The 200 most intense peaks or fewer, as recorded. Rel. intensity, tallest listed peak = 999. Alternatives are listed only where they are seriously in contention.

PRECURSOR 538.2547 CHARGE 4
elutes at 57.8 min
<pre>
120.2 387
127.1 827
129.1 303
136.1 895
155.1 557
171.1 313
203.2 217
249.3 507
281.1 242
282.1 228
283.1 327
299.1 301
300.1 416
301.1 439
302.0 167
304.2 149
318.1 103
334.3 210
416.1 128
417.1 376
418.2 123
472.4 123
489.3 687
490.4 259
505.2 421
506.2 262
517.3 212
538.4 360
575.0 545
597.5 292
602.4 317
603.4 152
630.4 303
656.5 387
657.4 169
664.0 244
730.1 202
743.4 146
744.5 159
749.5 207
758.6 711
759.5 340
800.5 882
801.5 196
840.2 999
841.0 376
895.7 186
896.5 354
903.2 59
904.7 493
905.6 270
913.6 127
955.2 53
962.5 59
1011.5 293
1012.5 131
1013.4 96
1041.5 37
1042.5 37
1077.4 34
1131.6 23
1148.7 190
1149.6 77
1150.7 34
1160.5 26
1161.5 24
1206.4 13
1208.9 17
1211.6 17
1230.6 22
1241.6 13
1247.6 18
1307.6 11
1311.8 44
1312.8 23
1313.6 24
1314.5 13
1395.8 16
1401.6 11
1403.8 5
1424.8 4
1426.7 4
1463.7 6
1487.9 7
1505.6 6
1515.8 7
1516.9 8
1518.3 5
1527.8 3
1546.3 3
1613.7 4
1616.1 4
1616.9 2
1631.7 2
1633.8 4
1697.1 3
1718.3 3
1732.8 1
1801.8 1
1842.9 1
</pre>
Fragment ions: immonium F (120.2), a_2 (127.1), immonium Y (136.1), b_2 (155.1), y_2 (304.2), b_6++ (318.1), b_5 or y_4-NH3 (472.4), y_4 (489.3), y_4 iso1 (490.4), y_9++ (575.0), y_14-H2O+++ (597.5), y_5 (602.4), y_5 iso1 (603.4), y_10++ (656.5), y_11++ (730.1), y_6 (749.5), y_12++ (758.6), y_13++ (840.2), y_14-H2O++ (895.7), y_7 (896.5), y_14++ (904.7), y_15++ (955.2), y_8 (1011.5), y_8 iso1 (1012.5), y_9-NH3 (1131.6), y_9 (1148.7), y_9 iso1 (1149.6), y_10 (1311.8), y_10 iso1 (1312.8), b_12 (1401.6), y_12 (1515.8)
Matches:
1. GPSTEYGFYHDFFLGKER [0.99]
Modifications: none
Mass error: -0.4 ppm
Bonds covered: 14 of 17
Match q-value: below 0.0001
Protein: Threonine--tRNA ligase, mitochondrial (TARS2, Q9BW92)
Protein positions: 154-171
Stretches of unproven order: G1-P2, G15-K16, E17-R18

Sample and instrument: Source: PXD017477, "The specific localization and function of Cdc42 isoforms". Sample species: Homo sapiens. GFP-Trap pull-down from transfected HEK cell lysates, on-bead trypsin/LysC digestion, C18 StageTip desalting; nanoLC C18 50 cm, 100 min gradient, Orbitrap Fusion with HCD and ion-trap MS/MS; Sequest HT/Proteome Discoverer search results (.msf). The protease here was trypsin. MS/MS on Orbitrap Fusion, fragmentation by HCD. Expect fragment mass errors of up to 0.5 m/z.